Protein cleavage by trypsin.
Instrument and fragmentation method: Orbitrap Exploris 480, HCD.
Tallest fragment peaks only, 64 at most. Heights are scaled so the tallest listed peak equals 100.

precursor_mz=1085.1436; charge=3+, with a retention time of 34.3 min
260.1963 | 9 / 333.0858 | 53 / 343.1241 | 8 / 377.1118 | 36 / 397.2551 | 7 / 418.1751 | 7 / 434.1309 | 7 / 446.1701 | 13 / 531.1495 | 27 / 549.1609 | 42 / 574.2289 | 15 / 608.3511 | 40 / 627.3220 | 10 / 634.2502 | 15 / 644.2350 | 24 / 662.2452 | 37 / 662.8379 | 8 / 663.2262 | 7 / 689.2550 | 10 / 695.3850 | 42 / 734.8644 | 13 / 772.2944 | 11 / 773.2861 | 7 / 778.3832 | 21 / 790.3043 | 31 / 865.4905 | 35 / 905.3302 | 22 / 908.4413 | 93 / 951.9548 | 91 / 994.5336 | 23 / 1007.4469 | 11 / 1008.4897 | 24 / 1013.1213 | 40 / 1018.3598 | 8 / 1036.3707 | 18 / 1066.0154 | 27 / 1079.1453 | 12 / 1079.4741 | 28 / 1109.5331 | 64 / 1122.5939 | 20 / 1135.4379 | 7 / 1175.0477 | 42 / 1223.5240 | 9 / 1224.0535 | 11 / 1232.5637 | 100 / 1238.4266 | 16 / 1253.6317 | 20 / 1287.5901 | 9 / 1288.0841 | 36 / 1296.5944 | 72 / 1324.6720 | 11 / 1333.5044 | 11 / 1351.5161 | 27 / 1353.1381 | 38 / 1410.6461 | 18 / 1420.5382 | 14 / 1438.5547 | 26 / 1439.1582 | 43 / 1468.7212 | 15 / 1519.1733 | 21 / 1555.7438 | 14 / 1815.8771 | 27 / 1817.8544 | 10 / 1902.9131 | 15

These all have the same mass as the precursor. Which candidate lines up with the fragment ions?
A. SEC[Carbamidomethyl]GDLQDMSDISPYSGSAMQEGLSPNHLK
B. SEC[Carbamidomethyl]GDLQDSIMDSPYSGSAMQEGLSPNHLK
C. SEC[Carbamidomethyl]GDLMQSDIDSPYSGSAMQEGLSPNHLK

Best fit: A
Counting the matched b and y ions gives 39 for A, 34 for B and 31 for C.

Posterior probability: 99%
Matched peaks:
ion	m/z
y2	260.1963
C[Carbamidomethyl]GD internal	333.0858
b3	377.1118
y3	397.2551
SAMQ internal	418.1751
b4	434.1309
C[Carbamidomethyl]GDL internal	446.1701
b5-H2O	531.1495
b5	549.1609
y5	608.3511
y11++	627.3220
a6	634.2502
b6-H2O	644.2350
b6	662.2452
y12++	662.8379
y6	695.3850
y14++	734.8644
b7-H2O	772.2944
b7-NH3	773.2861
y15++	778.3832
b7	790.3043
y8	865.4905
b8	905.3302
y17++	908.4413
y18++	951.9548
y9	994.5336
y19++	1008.4897
y28+++	1013.1213
b9-H2O	1018.3598
b9	1036.3707
y20++	1066.0154
precursor-H2O+++	1079.1453
precursor-NH3+++	1079.4741
y21++	1109.5331
y10	1122.5939
y22++	1175.0477
y23-NH3++	1224.0535
y23++	1232.5637
b11	1238.4266
y11	1253.6317
y24-H2O++	1287.5901
y24-NH3++	1288.0841
y24++	1296.5944
y12	1324.6720
b12-H2O	1333.5044
b12	1351.5161
y25++	1353.1381
y26++	1410.6461
b13-H2O	1420.5382
b13	1438.5547
y27++	1439.1582
y14	1468.7212
y28++	1519.1733
y15	1555.7438
y17	1815.8771
y18	1902.9131